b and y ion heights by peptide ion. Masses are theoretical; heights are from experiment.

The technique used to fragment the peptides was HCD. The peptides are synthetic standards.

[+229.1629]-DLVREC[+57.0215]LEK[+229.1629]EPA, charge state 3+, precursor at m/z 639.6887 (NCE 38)
- 187.108 (100) "y2"
- 345.197 (62) "b1"
- 357.229 (16) "b4^2+"
- 421.750 (7) "b5^2+"
- 458.281 (42) "b2"
- 501.766 (8) "b6^2+"
- 557.350 (46) "b3"
- 622.829 (26) "b8^2+"
- 673.408 (16) "y4"
- 680.858 (2) "y9^2+"
- 730.392 (4) "y10^2+"
- 786.935 (31) "y11^2+"
- 802.451 (13) "y5"
- 842.493 (3) "b5"
- 915.535 (5) "y6"
- 1075.566 (3) "y7"
- 1204.608 (4) "y8"
- 1244.651 (7) "b8"

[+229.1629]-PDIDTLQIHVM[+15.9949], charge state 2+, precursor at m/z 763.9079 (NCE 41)
- 166.053 (20) "y1"
- 265.122 (17) "y2"
- 402.181 (27) "y3"
- 442.250 (39) "b2"
- 555.334 (20) "b3"
- 631.851 (6) "b9^2+"
- 670.361 (66) "b4"
- 771.409 (86) "b5"
- 884.493 (57) "b6"
- 1012.551 (100) "b7"
- 1125.635 (23) "b8"

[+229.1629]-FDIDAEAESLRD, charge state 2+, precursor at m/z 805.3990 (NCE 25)
- 377.239 (20) "b1"
- 490.262 (32) "y4"
- 492.266 (70) "b2"
- 605.350 (7) "b3"
- 690.342 (31) "y6"
- 720.377 (100) "b4"
- 738.880 (84) "b11^2+"
- 791.414 (10) "b5"
- 890.421 (91) "y8"
- 920.456 (36) "b6"
- 991.493 (8) "b7"
- 1005.448 (16) "y9"
- 1118.532 (40) "y10"
- 1120.536 (29) "b8"
- 1233.559 (13) "y11"

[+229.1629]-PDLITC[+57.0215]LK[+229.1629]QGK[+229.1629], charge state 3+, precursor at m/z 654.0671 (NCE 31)
- 376.276 (6) "y1"
- 433.297 (14) "y2"
- 442.250 (58) "b2"
- 459.810 (10) "y4^2+"
- 516.352 (6) "y5^2+"
- 555.334 (11) "b3"
- 561.356 (18) "y3"
- 596.368 (10) "y6^2+"
- 646.892 (22) "y7^2+"
- 668.418 (11) "b4"
- 700.423 (25) "b8^2+"
- 703.434 (16) "y8^2+"
- 759.976 (100) "y9^2+"
- 764.452 (17) "b9^2+"
- 769.466 (5) "b5"
- 792.963 (5) "b10^2+"
- 817.489 (11) "y10^2+"
- 918.614 (4) "y4"
- 929.496 (3) "b6"
- 1042.580 (3) "b7"
- 1191.728 (2) "y6"
- 1292.776 (3) "y7"

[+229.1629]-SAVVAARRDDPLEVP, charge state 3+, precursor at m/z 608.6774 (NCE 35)
- 116.071 (32) "y1"
- 215.139 (9) "y2"
- 317.202 (2) "b1"
- 388.239 (3) "b2"
- 442.779 (2) "b7^2+"
- 457.266 (2) "y4"
- 487.308 (6) "b3"
- 520.830 (11) "b8^2+"
- 554.318 (9) "y5"
- 578.343 (15) "b9^2+"
- 586.376 (3) "b4"
- 635.857 (100) "b10^2+"
- 657.413 (2) "b5"
- 740.925 (3) "b12^2+"
- 805.447 (15) "b13^2+"
- 884.552 (2) "b7"

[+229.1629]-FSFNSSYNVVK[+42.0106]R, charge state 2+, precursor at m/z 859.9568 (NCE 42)
- 175.119 (100) "y1"
- 377.239 (50) "b1"
- 444.293 (11) "y3"
- 464.271 (33) "b2"
- 543.361 (9) "y4"
- 611.339 (18) "b3"
- 657.404 (5) "y5"
- 725.382 (17) "b4"
- 812.414 (11) "b5"
- 899.446 (18) "b6"
- 907.500 (4) "y7"
- 994.532 (8) "y8"
- 1062.509 (4) "b7"
- 1176.552 (7) "b8"

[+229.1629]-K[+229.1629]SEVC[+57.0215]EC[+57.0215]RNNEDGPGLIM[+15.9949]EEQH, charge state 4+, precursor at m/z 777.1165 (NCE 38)
- 156.077 (100) "y1"
- 284.135 (7) "y2"
- 294.218 (3) "b1^2+"
- 337.734 (2) "b2^2+"
- 402.255 (17) "b3^2+"
- 413.178 (5) "y3"
- 451.789 (6) "b4^2+"
- 503.264 (3) "b8^3+"
- 531.805 (6) "b5^2+"
- 535.253 (1) "y9^2+"
- 541.278 (1) "b9^3+"
- 542.221 (4) "y4"
- 579.292 (3) "b10^3+"
- 587.428 (3) "b1"
- 596.326 (12) "b6^2+"
- 622.306 (7) "b11^3+"
- 660.649 (69) "b12^3+"
- 676.341 (3) "b7^2+"
- 679.656 (22) "b13^3+"
- 689.256 (5) "y5"
- 712.007 (6) "b14^3+"
- 731.014 (93) "b15^3+"
- 754.392 (4) "b8^2+"
- 768.709 (51) "b16^3+"
- 802.340 (2) "y6"
- 803.503 (2) "b3"
- 806.403 (13) "b17^3+"
- 811.413 (2) "b9^2+"
- 855.415 (3) "b18^3+"
- 868.435 (4) "b10^2+"
- 902.571 (1) "b4"
- 932.956 (4) "b11^2+"
- 941.443 (2) "b20^3+"
- 972.445 (2) "y8"
- 990.469 (29) "b12^2+"
- 1018.980 (15) "b13^2+"
- 1096.017 (28) "b15^2+"
- 1126.520 (1) "y10"
- 1152.559 (23) "b16^2+"
- 1191.644 (2) "b6"
- 1209.101 (5) "b17^2+"

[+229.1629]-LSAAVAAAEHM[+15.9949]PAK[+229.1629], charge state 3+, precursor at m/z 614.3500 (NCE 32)
- 272.686 (1) "y3^2+"
- 343.254 (7) "b1"
- 346.204 (4) "y4^2+"
- 376.276 (18) "y1"
- 414.734 (13) "y5^2+"
- 430.286 (2) "b2"
- 447.313 (4) "y2"
- 479.255 (3) "y6^2+"
- 501.323 (2) "b3"
- 514.773 (2) "y7^2+"
- 544.366 (100) "y3"
- 550.292 (1) "y8^2+"
- 572.361 (8) "b4"
- 575.825 (53) "b10^2+"
- 585.811 (1) "y9^2+"
- 649.342 (36) "b11^2+"
- 671.429 (8) "b5"
- 691.401 (10) "y4"
- 742.466 (8) "b6"
- 749.898 (2) "y13^2+"
- 813.503 (6) "b7"
- 828.460 (2) "y5"
- 884.540 (7) "b8"
- 1013.583 (19) "b9"

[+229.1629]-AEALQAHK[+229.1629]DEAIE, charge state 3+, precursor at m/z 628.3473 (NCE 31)
- 148.060 (11) "y1"
- 261.145 (11) "y2"
- 475.766 (44) "b7^2+"
- 501.287 (67) "b3"
- 535.788 (44) "y7^2+"
- 571.306 (11) "y8^2+"
- 614.371 (100) "b4"
- 654.395 (33) "b8^2+"
- 711.909 (33) "b9^2+"
- 742.430 (56) "b5"
- 776.430 (22) "b10^2+"
- 811.949 (44) "b11^2+"
- 813.467 (67) "b6"
- 868.491 (11) "b12^2+"
- 933.509 (44) "y6"
- 1070.568 (22) "y7"
- 1141.605 (22) "y8"

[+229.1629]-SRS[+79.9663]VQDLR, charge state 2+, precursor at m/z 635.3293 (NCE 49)
- 175.119 (49) "y1"
- 288.203 (100) "y2"
- 317.202 (5) "b1"
- 403.230 (2) "y3"
- 473.303 (6) "b2"
- 531.289 (1) "y4"
- 630.357 (2) "y5"

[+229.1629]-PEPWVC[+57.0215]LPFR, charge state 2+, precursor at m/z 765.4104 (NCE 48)
- 175.119 (85) "y1"
- 322.187 (6) "y2"
- 327.223 (7) "b1"
- 419.240 (45) "y3"
- 456.266 (100) "b2"
- 532.324 (13) "y4"
- 553.318 (27) "b3"
- 692.355 (10) "y5"
- 739.398 (48) "b4"
- 791.423 (7) "y6"
- 838.466 (18) "b5"
- 977.503 (4) "y7"
- 998.497 (5) "b6"
- 1074.555 (22) "y8"
- 1203.598 (1) "y9"

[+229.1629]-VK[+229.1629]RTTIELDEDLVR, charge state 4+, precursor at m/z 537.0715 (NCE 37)
- 175.119 (76) "y1"
- 274.187 (15) "y2"
- 281.537 (5) "b3^3+"
- 348.903 (5) "b5^3+"
- 386.597 (5) "b6^3+"
- 387.271 (63) "y3"
- 429.611 (61) "b7^3+"
- 467.306 (12) "b8^3+"
- 502.298 (34) "y4"
- 505.648 (100) "b9^3+"
- 522.850 (2) "b5^2+"
- 548.663 (22) "b10^3+"
- 579.392 (5) "b6^2+"
- 587.005 (100) "b11^3+"
- 624.700 (5) "b12^3+"
- 631.341 (41) "y5"
- 643.913 (29) "b7^2+"
- 657.722 (10) "b13^3+"
- 700.456 (5) "b8^2+"
- 746.368 (39) "y6"
- 757.969 (22) "b9^2+"
- 822.490 (5) "b10^2+"
- 859.452 (20) "y7"
- 880.004 (41) "b11^2+"
- 936.546 (7) "b12^2+"
- 988.495 (7) "y8"
- 1101.579 (2) "y9"

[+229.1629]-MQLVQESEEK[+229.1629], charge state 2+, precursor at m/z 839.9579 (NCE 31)
- 361.211 (60) "b1"
- 376.276 (60) "y1"
- 489.269 (90) "b2"
- 505.318 (50) "y2"
- 602.353 (100) "b3"
- 634.361 (20) "y3"
- 701.422 (100) "b4"
- 721.393 (70) "y4"
- 829.480 (60) "b5"
- 850.436 (60) "y5"
- 958.523 (50) "b6"
- 978.494 (100) "y6"
- 1045.555 (10) "b7"
- 1077.562 (70) "y7"
- 1174.598 (30) "b8"
- 1190.647 (40) "y8"
- 1303.640 (30) "b9"
- 1318.705 (50) "y9"